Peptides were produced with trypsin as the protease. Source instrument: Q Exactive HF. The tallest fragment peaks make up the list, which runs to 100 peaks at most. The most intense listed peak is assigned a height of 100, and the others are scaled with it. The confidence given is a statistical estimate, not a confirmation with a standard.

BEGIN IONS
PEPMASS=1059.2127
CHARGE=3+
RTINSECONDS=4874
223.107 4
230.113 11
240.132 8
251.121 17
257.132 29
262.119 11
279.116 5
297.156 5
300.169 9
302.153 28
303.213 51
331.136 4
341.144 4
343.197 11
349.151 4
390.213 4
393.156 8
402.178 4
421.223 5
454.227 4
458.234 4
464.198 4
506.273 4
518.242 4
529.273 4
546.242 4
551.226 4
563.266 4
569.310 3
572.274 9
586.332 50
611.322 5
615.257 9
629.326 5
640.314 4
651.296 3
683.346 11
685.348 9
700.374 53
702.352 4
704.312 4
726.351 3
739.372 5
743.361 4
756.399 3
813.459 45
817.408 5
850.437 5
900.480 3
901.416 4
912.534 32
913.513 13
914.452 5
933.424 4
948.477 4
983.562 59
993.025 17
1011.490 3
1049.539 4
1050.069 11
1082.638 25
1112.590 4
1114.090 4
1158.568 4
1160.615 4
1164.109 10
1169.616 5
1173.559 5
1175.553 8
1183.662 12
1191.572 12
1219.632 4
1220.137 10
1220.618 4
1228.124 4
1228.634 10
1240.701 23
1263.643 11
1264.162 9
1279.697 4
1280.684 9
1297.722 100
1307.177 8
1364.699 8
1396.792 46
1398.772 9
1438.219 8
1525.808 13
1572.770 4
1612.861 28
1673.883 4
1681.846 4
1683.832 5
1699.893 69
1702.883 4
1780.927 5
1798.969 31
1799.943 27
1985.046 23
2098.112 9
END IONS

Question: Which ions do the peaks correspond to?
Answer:
y2 +RK 303.213
y5 +PAD 586.332
y6 +N 700.374
y7 +I 813.459
y8 +V 912.534
y9 +A 983.562
y10 +V 1082.638
y12 +GT 1240.701
y13 +G 1297.722
y14 +V 1396.792
y16 +SE 1612.861
y17 +S 1699.893
y18 +V 1798.969
y19 +W 1985.046
y19++ 993.025
y20 +L 2098.112
y22++ +TQ 1164.109
y25++ +SAQ 1307.177
b3 +VAM 302.153
b5 +FN 563.266
b11 1191.572
y5-NH3 569.310
y6-NH3 683.346
y13-H2O 1279.697
y13-NH3 1280.684
y23-NH3++ 1219.632
b5-NH3 546.242
b7-NH3 704.312
b9-NH3 933.424
b11-H2O 1173.559
internal QT 230.113
internal MF-CO 251.121
internal FN 262.119
internal MF 279.116
internal LW 300.169
internal TQL 343.197
internal FNS 349.151
internal MFN 393.156
internal AMFN 464.198
internal TQLW 529.273
y23-NH3++ 13C 1220.137

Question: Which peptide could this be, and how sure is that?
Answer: VAMFNSAQTQLWVSSEVGGTVAVINPADRK
Match confidence: firm

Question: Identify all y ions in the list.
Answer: y2, y5, y6, y7, y8, y9, y10, y12, y13, y14, y16, y17, y18, y19, y20, y22 and y25.

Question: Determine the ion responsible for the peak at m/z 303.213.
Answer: m/z 303.213 is assigned as y2, that is, the last 2 residues (RK), charge 1+.